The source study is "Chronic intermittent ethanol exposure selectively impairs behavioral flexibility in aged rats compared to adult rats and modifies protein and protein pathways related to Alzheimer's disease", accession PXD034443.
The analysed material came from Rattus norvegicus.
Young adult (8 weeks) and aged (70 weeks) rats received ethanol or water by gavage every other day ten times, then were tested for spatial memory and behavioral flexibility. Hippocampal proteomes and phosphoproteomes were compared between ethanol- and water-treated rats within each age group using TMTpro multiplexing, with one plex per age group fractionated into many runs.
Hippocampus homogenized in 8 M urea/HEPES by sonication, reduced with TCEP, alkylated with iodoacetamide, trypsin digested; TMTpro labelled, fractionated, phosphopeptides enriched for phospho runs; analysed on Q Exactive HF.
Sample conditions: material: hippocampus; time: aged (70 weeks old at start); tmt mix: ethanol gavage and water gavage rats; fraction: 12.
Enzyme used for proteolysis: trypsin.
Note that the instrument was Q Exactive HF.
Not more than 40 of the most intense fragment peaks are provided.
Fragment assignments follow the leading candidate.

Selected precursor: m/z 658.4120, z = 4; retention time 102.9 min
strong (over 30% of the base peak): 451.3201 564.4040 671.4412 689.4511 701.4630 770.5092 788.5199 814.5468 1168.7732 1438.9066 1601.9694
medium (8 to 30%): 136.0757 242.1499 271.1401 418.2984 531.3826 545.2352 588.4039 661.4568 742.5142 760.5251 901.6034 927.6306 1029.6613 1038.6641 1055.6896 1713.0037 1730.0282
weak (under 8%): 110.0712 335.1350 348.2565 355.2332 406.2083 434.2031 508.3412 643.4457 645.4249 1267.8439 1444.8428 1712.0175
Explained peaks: {"451.3201": "y1", "564.4040": "y2", "701.4630": "y3", "814.5468": "y4", "927.6306": "y5", "1055.6896": "y6", "1168.7732": "y7", "1267.8439": "y8", "1438.9066": "y10", "1601.9694": "y11", "1730.0282": "y12", "418.2984": "b1", "531.3826": "b2", "588.4039": "b3", "689.4511": "b4", "788.5199": "b5", "901.6034": "b6", "1029.6613": "b7", "1038.6641": "y6-NH3", "1713.0037": "y12-NH3", "671.4412": "b4-H2O", "770.5092": "b5-H2O", "1444.8428": "b11-H2O", "661.4568": "a4", "760.5251": "a5", "242.1499": "internal IQ", "271.1401": "internal GNV", "335.1350": "internal YGN", "355.2332": "internal IQL", "434.2031": "internal YGNV", "110.0712": "imm H", "136.0757": "imm Y"}
Likeliest peptide: (tmtpro)-LLGTVIQYGNVIQLLHLK(tmtpro)
Probability correct: 0.99
Share of listed intensity explained: 94%
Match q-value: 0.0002
Taxon: Rattus norvegicus
Stretches of unproven order: G9-N10